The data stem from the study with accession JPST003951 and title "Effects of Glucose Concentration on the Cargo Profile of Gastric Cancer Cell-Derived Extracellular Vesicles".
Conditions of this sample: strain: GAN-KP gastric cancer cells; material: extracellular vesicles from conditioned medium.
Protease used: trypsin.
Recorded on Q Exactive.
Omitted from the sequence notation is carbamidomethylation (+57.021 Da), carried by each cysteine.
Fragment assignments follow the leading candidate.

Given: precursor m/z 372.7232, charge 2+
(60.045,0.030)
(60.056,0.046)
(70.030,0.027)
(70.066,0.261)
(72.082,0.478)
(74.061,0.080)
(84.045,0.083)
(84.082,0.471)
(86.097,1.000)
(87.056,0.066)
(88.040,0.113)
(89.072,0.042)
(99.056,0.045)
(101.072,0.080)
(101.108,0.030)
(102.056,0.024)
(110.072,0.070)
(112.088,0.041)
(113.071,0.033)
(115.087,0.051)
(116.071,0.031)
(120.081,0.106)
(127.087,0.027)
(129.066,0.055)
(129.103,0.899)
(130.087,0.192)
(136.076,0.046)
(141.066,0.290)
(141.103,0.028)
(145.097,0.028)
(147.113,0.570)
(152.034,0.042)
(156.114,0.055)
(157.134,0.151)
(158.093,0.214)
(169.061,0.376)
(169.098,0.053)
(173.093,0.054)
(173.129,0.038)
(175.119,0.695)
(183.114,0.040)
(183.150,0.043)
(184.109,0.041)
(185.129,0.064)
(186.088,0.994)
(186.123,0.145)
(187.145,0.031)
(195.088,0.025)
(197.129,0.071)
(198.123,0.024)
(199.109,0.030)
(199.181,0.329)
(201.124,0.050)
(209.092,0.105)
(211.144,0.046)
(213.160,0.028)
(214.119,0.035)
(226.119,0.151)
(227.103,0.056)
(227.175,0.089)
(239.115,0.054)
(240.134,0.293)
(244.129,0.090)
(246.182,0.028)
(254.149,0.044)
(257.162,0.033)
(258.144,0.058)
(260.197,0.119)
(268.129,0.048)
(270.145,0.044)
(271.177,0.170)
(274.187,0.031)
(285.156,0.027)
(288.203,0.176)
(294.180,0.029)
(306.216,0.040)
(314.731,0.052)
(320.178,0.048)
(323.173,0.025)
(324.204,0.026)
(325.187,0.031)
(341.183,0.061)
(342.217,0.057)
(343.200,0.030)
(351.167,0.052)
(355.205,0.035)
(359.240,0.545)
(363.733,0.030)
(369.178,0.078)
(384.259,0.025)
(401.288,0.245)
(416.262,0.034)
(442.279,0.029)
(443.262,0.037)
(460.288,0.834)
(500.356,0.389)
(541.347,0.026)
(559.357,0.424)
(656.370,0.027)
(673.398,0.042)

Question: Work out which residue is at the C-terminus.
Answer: Arginine (R)

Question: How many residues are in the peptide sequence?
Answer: 7 amino acid residues.

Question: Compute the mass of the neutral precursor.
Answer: 743.432 Da; that is (m/z − 1.00728) times 2.

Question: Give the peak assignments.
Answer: 175.12 y1 +R | 288.20 y2 +I | 359.24 y3 +A | 460.29 y4 +T | 559.36 y5 +V | 673.40 y6 +N | 186.09 b2 +AN | 285.16 b3 +V | 271.18 y2-NH3 | 342.22 y3-NH3 | 442.28 y4-H2O | 443.26 y4-NH3 | 541.35 y5-H2O | 656.37 y6-NH3 | 169.06 b2-NH3 | 268.13 b3-NH3 | 369.18 b4-NH3 | 158.09 a2 | 257.16 a3 | 145.10 internal-TA-CO | 157.13 internal-AI-CO | 173.09 internal-TA | 173.13 internal-VT-CO | 183.11 internal-VT-H2O | 185.13 internal-AI | 186.12 internal-NV-CO | 201.12 internal-VT | 214.12 internal-NV | 72.08 imm V | 74.06 imm T | 86.10 imm L/I | 87.06 imm N | 112.09 imm R-NH3

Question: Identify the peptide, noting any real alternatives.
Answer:
- ANVTAIR	99%

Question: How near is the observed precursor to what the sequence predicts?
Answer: The error is +3.8 ppm, given a calculated m/z of 372.7218.

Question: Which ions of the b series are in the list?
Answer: b2 and b3.